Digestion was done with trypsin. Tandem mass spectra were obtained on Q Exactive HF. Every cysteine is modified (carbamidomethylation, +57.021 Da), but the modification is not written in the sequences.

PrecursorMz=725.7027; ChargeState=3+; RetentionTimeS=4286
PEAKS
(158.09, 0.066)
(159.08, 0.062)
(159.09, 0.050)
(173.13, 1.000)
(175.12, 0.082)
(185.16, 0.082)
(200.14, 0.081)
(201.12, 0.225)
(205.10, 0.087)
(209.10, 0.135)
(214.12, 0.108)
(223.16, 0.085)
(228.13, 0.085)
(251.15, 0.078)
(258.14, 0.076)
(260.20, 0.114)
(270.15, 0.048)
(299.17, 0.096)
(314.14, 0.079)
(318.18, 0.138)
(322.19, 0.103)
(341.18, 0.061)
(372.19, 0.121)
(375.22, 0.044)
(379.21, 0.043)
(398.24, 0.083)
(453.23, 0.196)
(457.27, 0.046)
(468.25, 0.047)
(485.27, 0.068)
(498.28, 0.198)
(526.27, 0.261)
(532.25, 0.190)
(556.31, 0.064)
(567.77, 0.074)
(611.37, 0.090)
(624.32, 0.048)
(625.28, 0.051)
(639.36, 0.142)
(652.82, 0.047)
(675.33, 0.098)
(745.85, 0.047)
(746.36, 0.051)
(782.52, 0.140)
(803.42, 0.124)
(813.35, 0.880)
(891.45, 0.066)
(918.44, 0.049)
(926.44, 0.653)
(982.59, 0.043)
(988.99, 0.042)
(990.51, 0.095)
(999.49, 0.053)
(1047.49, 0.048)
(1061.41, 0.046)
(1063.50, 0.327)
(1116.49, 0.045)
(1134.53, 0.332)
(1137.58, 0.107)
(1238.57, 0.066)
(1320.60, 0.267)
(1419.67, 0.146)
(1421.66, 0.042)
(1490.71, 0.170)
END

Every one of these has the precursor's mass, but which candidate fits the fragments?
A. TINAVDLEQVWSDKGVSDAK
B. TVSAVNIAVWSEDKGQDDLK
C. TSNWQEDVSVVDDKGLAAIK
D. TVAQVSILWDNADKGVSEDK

Option B, TVSAVNIAVWSEDKGQDDLK. b and y ions that find a matching peak: 0 for A, 13 for B, 1 for C and 1 for D.

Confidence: high
Peak labels: 159.09 -> immonium W, 173.13 -> a2, 201.12 -> b2, 258.14 -> internal-VSA, 260.20 -> y2, 270.15 -> b3-H2O, 299.17 -> internal-NIA, 341.18 -> b4-H2O, 372.19 -> internal-SAVN, 375.22 -> y3, 567.77 -> y10^2, 675.33 -> y6, 745.85 -> y13^2, 746.36 -> y13^2 13C, 803.42 -> y7, 918.44 -> y8, 1047.49 -> y9, 1116.49 -> y10-H2O, 1134.53 -> y10, 1320.60 -> y11, 1419.67 -> y12, 1490.71 -> y13